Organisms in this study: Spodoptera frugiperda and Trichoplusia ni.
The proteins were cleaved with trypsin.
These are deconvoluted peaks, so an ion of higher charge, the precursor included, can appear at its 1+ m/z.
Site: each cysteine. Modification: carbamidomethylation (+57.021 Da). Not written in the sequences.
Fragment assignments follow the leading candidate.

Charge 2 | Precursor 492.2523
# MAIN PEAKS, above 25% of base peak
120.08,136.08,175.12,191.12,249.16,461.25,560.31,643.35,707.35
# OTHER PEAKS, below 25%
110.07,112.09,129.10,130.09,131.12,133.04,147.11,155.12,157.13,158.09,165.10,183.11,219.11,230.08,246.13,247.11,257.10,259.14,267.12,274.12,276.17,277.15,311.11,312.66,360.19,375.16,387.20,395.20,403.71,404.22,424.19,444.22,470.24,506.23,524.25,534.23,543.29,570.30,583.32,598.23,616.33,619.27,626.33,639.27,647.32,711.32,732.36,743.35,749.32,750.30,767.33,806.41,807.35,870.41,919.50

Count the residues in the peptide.
It contains 8 residues.

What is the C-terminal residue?
Arginine, symbol R.

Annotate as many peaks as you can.
112.09 is imm R-NH3, 136.08 is imm Y, 158.09 is y1-NH3, 175.12 is y1, 219.11 is int M[+15.9949]V-CO, 247.11 is int M[+15.9949]V, 249.16 is a2, 276.17 is y2, 277.15 is b2, 311.11 is int YM[+15.9949], 360.19 is b3-CH4SO, 387.20 is y3-NH3, 404.22 is y3, 424.19 is b3, 444.22 is y4-NH3, 461.25 is y4, 543.29 is y5-NH3, 560.31 is y5, 643.35 is y6-CH4SO, 707.35 is y6, 806.41 is y7-CH4SO, 870.41 is y7

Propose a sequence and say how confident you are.
LYM[+15.9949]VGQTR, 0.99

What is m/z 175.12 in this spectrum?
The peak at m/z 175.12 belongs to y1, i.e. the last residue (R), charge 1+.

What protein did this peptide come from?
Uncharacterized protein LOC118278980 (LOC118278980, A0A9R0ERQ8, Spodoptera frugiperda), residues 109 to 116 (not unique: other genes encoding it, 1).

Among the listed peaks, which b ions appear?
b2 and b3.

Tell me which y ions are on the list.
y1, y2, y3, y4, y5, y6 and y7.